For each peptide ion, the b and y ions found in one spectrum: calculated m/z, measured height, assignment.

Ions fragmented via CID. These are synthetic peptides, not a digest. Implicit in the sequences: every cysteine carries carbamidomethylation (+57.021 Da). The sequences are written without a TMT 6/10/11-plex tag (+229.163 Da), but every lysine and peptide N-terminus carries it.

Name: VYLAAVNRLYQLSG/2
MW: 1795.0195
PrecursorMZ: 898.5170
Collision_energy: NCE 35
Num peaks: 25
329.239 16 b(1)
492.302 25 b(2)
558.840 10 b(8)(2+)
605.386 26 b(3)
615.382 7 b(9)(2+)
652.870 1 y(12)(2+)
676.423 27 b(4)
696.914 16 b(10)(2+)
747.460 28 b(5)
760.943 100 b(11)(2+)
817.485 91 b(12)(2+)
836.462 6 y(7)
846.529 24 b(6)
861.001 71 b(13)(2+)
950.505 12 y(8)
960.572 5 b(7)
1049.574 13 y(9)
1116.673 5 b(8)
1120.611 21 y(10)
1191.648 29 y(11)
1229.757 6 b(9)
1304.732 16 y(12)
1392.820 9 b(10)
1467.795 29 y(13)
1520.879 3 b(11)

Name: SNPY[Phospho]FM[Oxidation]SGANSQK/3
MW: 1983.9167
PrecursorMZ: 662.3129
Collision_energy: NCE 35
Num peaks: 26
317.202 10 b(1)
353.208 8 y(4)(2+)
376.276 100 y(1)
388.727 8 y(5)(2+)
417.238 10 y(6)(2+)
431.245 15 b(2)
460.754 15 y(7)(2+)
504.334 69 y(2)
528.298 10 b(3)
534.271 23 y(8)(2+)
591.366 64 y(3)
607.805 26 y(9)(2+)
705.409 44 y(4)
729.320 8 y(10)(2+)
771.328 23 b(4)
776.446 10 y(5)
777.847 15 y(11)(2+)
833.468 15 y(6)
834.868 8 y(12)(2+)
918.396 15 b(5)
920.500 8 y(7)
1065.431 21 b(6)
1067.535 5 y(8)
1152.463 13 b(7)
1209.485 5 b(8)
1280.522 18 b(9)

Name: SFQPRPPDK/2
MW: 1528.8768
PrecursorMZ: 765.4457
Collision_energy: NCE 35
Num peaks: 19
317.202 7 b(1)
376.276 68 y(1)
423.245 4 b(5)(2+)
464.271 10 b(2)
469.785 3 y(6)(2+)
491.303 3 y(2)
533.814 2 y(7)(2+)
577.811 100 b(8)(2+)
588.355 4 y(3)
592.329 36 b(3)
607.348 5 y(8)(2+)
685.408 39 y(4)
689.382 1 b(4)
841.509 2 y(5)
845.483 22 b(5)
938.562 26 y(6)
1066.621 6 y(7)
1154.616 84 b(8)
1213.689 6 y(8)

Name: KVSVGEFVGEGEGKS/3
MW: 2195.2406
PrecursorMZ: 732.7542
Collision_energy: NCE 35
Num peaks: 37
294.218 3 b(1)(2+)
343.752 4 b(2)(2+)
387.268 14 b(3)(2+)
436.802 8 b(4)(2+)
463.308 6 y(2)
465.313 9 b(5)(2+)
496.267 2 y(8)(2+)
520.329 41 y(3)
529.834 73 b(6)(2+)
569.801 1 y(9)(2+)
587.428 6 b(1)
603.368 100 b(7)(2+)
649.372 14 y(4)
652.903 77 b(8)(2+)
662.833 1 y(11)(2+)
681.413 54 b(9)(2+)
686.497 3 b(2)
706.393 59 y(5)
712.367 3 y(12)(2+)
745.935 35 b(10)(2+)
773.529 5 b(3)
774.445 26 b(11)(2+)
835.436 15 y(6)
838.967 50 b(12)(2+)
867.477 9 b(13)(2+)
872.597 5 b(4)
892.457 95 y(7)
929.618 4 b(5)
991.526 21 y(8)
1058.661 11 b(6)
1138.594 9 y(9)
1205.729 9 b(7)
1267.637 1 y(10)
1304.798 5 b(8)
1324.658 5 y(11)
1361.819 2 b(9)
1510.759 1 y(13)

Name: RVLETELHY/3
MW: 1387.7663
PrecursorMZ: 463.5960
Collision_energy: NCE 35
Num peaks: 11
182.081 5 y(1)
319.140 6 y(2)
364.237 4 b(4)(2+)
414.761 3 b(5)(2+)
432.224 10 y(3)
479.282 49 b(6)(2+)
535.824 100 b(7)(2+)
604.353 30 b(8)(2+)
662.314 2 y(5)
957.557 2 b(6)
1070.641 4 b(7)

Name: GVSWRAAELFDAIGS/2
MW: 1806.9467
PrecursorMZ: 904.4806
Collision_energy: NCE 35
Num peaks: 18
543.798 6 b(8)(2+)
600.340 3 b(9)(2+)
659.371 2 b(4)
673.875 6 b(10)(2+)
722.372 2 y(7)
731.388 100 b(11)(2+)
766.907 59 b(12)(2+)
815.473 2 b(5)
823.449 22 b(13)(2+)
851.959 16 b(14)(2+)
886.510 3 b(6)
957.547 1 b(7)
1086.589 3 b(8)
1199.673 2 b(9)
1346.742 1 b(10)
1422.701 1 y(13)
1461.769 2 b(11)
1532.806 2 b(12)

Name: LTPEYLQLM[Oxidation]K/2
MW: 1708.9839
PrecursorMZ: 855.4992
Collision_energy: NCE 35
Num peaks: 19
343.254 43 b(1)
376.276 46 y(1)
444.302 81 b(2)
523.311 11 y(2)
633.852 3 y(8)(2+)
636.395 14 y(3)
670.397 30 b(4)
684.376 8 y(9)(2+)
764.454 22 y(4)
833.461 51 b(5)
877.538 11 y(5)
946.545 19 b(6)
1040.601 19 y(6)
1074.603 27 b(7)
1169.644 8 y(7)
1187.687 19 b(8)
1266.697 100 y(8)
1334.723 14 b(9)
1367.744 35 y(9)